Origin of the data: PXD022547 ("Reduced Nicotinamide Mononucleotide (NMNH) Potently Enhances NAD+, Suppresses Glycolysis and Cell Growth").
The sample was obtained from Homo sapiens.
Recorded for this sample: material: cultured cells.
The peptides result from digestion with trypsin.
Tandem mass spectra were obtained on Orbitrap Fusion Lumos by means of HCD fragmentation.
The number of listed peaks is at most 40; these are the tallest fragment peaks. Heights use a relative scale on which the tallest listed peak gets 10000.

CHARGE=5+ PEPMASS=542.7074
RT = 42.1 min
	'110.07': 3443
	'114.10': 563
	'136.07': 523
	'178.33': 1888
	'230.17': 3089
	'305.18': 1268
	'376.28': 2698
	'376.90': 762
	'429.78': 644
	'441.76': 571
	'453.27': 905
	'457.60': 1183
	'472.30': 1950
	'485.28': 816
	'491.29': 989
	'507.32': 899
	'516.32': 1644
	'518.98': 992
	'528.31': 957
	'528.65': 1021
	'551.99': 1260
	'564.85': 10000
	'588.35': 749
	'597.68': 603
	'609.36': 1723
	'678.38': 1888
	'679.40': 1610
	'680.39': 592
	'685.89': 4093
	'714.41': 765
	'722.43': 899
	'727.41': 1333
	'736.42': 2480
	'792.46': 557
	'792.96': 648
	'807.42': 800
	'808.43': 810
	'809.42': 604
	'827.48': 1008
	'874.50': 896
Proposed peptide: [TMT6plex]-IEHLYK[TMT6plex]NPQAHIEGNMK[TMT6plex], probability 90%
Calculated mass: 2708.5041 Da
Backbone bonds with an ion: 6 of 16
Protein match: GDP-mannose 4,6 dehydratase (GMDS, O60547)
Location: 65-81
Species: Homo sapiens
Fragment ions: 376.28 (y1 +K[TMT6plex]), 507.32 (y2 +M), 678.38 (y4 +GN), 807.42 (y5 +E), 472.30 (b2 +[TMT6plex]-IE), 609.36 (b3 +H), 305.18 (b3(2+)), 110.07 (immonium H), 136.07 (immonium Y), 230.17 (tag ion), 808.43 (y5+i)